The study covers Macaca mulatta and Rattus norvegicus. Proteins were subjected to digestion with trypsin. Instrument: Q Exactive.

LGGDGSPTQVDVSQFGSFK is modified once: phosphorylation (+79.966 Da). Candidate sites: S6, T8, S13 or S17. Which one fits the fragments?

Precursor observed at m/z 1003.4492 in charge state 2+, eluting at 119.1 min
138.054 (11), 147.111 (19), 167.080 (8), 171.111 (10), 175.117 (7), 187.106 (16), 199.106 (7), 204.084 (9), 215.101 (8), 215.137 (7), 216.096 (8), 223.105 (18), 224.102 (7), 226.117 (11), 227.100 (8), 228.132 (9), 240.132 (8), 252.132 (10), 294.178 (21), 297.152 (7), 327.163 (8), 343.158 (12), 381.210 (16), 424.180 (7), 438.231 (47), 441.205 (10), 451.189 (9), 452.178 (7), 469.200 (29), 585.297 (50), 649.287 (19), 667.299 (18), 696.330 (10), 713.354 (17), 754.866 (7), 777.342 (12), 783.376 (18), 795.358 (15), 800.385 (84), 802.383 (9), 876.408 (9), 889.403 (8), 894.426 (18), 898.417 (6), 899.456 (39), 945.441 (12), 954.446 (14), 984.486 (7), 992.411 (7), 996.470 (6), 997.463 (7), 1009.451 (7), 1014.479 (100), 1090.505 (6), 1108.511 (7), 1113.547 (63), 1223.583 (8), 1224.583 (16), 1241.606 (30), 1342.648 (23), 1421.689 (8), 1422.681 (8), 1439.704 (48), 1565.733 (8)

The ion evidence from y12 at 1342.648 and y13 at 1439.704 matches a modified S6 and not a modification on T8. S6 fits y7 at 800.385, y9 at 1014.479 and y10 at 1113.547; the alternative, S13, fails to. The fragment evidence, y7 at 800.385, y9 at 1014.479 and y10 at 1113.547, agrees with S6 but not with S17. site: S6 | peptide: LGGDGS[Phospho]PTQVDVSQFGSFK.

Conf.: high
Assigned peaks: 1014.479 y9 | 800.385 y7 | 1113.547 y10 | 585.297 y5 | 1439.704 y13 | 438.231 y4 | 899.456 y8 | 1241.606 y11 | 469.200 b6-H3PO4 | 1342.648 y12 | 294.178 y2 | 147.111 y1 | 667.299 b8-H3PO4 | 894.426 b10-H3PO4 | 783.376 y15-H3PO4 2+ | 713.354 y6 | 381.210 y3 | 1224.583 y11-NH3 | 187.106 int(VS) | 795.358 b9-H3PO4 | 954.446 precursor-H3PO4 2+ | 343.158 b4 | 171.111 b2 | 696.330 y6-NH3 | 228.132 b3 | 1422.681 y13-NH3 | 215.101 int(VD) | 1421.689 y13-H2O | 216.096 int(SQ) | 327.163 int(PTQ) | 1223.583 y11-H2O | 1565.733 y15-H3PO4 | 199.106 int(PT) | 754.866 y14-H3PO4 2+ | 1108.511 b12-H3PO4 | 1009.451 b11-H3PO4 | 996.470 y9-H2O